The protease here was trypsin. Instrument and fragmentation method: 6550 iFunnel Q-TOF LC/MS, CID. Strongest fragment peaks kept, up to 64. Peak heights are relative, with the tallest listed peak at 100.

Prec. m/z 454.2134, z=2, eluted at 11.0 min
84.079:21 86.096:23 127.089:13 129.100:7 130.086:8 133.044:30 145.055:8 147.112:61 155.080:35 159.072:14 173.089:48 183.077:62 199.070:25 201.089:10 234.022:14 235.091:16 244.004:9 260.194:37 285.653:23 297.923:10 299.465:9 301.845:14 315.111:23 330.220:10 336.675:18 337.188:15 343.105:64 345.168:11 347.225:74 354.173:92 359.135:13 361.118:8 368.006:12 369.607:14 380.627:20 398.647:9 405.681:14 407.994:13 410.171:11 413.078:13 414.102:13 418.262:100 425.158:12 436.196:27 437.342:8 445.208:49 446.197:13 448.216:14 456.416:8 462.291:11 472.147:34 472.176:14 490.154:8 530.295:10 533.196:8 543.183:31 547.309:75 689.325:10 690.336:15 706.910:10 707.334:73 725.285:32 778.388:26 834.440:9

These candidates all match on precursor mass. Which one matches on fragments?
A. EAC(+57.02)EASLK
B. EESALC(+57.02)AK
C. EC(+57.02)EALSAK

A = EAC(+57.02)EASLK. Compare the matched b and y ions: 11 for A, 2 for B and 4 for C.

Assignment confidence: very strong, 99%
Peak assignments: 147.11 y1+ +K, 260.19 y2+ +L, 347.23 y3+ +S, 418.26 y4+ +A, 547.31 y5+ +E, 707.33 y6+ +C(+57.02), 354.17 y6++, 778.39 y7+ +A, 201.09 b2+ +EA, 361.12 b3+ +C(+57.02), 490.15 b4+ +E, 129.10 y1-H2O+, 130.09 y1-NH3+, 689.33 y6-H2O+, 345.17 y6-H2O++, 183.08 b2-H2O+, 343.11 b3-H2O+, 472.15 b4-H2O+, 543.18 b5-H2O+, 173.09 a2+, 445.21 precursor-H2O++, 86.10 immonium L/I, 133.04 immonium C(cam)